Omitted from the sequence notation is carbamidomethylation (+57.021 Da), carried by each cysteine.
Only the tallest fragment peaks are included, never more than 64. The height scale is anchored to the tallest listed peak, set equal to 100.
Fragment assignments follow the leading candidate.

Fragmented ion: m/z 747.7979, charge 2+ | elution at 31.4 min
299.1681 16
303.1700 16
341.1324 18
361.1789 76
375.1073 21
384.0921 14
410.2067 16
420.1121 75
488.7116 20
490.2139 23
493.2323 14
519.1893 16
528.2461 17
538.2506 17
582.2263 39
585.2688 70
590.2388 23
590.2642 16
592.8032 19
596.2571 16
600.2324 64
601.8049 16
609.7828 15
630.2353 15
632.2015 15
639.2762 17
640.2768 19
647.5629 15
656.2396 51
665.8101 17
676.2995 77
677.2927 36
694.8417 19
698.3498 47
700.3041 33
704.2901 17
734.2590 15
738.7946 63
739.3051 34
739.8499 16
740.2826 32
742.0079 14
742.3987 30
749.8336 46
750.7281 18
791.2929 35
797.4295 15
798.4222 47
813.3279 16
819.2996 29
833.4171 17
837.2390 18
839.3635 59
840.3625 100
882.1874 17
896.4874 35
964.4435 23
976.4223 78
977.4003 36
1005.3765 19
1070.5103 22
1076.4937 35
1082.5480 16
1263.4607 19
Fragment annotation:
m/z 361.18: y3 +EGR
m/z 490.21: y4 +E
m/z 676.30: y5 +W
m/z 839.36: y6 +Y
m/z 976.42: y7 +H
m/z 488.71: y7++
m/z 538.25: y8++ +V
m/z 639.28: y10++ +SD
m/z 420.11: b4
m/z 519.19: b5 +V
m/z 656.24: b6 +H
m/z 819.30: b7 +Y
m/z 1005.38: b8 +W
m/z 1263.46: b10 +EE
m/z 738.79: precursor-H2O++
Possible peptides:
1. CGSDVHYWEEGR [high, 99%]
Formula: C63H87N19O22S | Mass error: -12.1 ppm | Matched intensity: 33% | Backbone bonds with an ion: 8 of 11 | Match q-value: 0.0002 | Observed mass: 1493.581 Da | Termini: one end was not made by the enzyme

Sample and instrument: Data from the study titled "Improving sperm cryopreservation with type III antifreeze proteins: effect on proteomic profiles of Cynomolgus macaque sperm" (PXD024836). Sample details: organism: Macaca fascicularis; material: sperm. Proteins were proteolysed with trypsin. For these measurements the instrument was timsTOF Pro.